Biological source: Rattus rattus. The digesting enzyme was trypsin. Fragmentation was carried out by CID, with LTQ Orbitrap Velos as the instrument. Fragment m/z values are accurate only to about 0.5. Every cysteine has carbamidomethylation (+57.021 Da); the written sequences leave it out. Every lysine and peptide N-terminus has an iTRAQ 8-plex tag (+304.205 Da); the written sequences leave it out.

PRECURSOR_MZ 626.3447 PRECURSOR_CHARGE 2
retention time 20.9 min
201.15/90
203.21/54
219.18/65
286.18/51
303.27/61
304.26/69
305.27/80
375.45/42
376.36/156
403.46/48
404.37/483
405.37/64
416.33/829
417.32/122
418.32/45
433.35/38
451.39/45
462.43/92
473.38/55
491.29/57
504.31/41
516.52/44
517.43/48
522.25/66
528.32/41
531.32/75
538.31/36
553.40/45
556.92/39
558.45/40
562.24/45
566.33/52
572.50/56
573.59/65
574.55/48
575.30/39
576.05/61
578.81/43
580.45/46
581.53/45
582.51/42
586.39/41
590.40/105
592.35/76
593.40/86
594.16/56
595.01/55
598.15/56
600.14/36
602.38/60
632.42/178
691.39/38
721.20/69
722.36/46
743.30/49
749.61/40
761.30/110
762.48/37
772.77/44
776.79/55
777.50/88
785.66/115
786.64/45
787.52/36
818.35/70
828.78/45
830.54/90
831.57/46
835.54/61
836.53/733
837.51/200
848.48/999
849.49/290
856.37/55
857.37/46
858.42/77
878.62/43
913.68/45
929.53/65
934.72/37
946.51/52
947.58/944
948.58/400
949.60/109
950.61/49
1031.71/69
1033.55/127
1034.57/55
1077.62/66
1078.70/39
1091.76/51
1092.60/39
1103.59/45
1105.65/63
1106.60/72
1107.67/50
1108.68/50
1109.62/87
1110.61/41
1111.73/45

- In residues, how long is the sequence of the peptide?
  8 residues in total.

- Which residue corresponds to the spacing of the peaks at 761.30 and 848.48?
  With a residue mass of 87.03, serine (S) matches the gap of 87.18.

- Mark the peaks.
  * 303.27 = y2 +QR
* 416.33 = y3 +I
* 531.32 = y4 +D
* 632.42 = y5 +T
* 761.30 = y6 +E
* 848.48 = y7 +S
* 404.37 = b1 +V
* 491.29 = b2 +S
* 836.53 = b5 +ETD
* 949.60 = b6 +I
* 1077.62 = b7 +Q
* 286.18 = y2-NH3
* 830.54 = y7-H2O
* 473.38 = b2-H2O
* 602.38 = b3-H2O
* 376.36 = a1
* 592.35 = a3
* 405.37 = b1 13C
* 417.32 = y3 13C
* 762.48 = y6 13C
* 831.57 = y7-H2O 13C
* 837.51 = b5 13C
* 849.49 = y7 13C
* 950.61 = b6 13C
* 1078.70 = b7 13C

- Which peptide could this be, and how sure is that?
  1. VSETDIQR (confidence 0.99)

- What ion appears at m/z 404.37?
  The peak at m/z 404.37 is the ion b1, which here means the first residue (V), charge 1+.

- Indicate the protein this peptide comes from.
  Neuroendocrine protein 7B2 (Scg5, P27682, Rattus norvegicus), residues 33 to 40.

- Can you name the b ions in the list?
  b1, b2, b5, b6 and b7.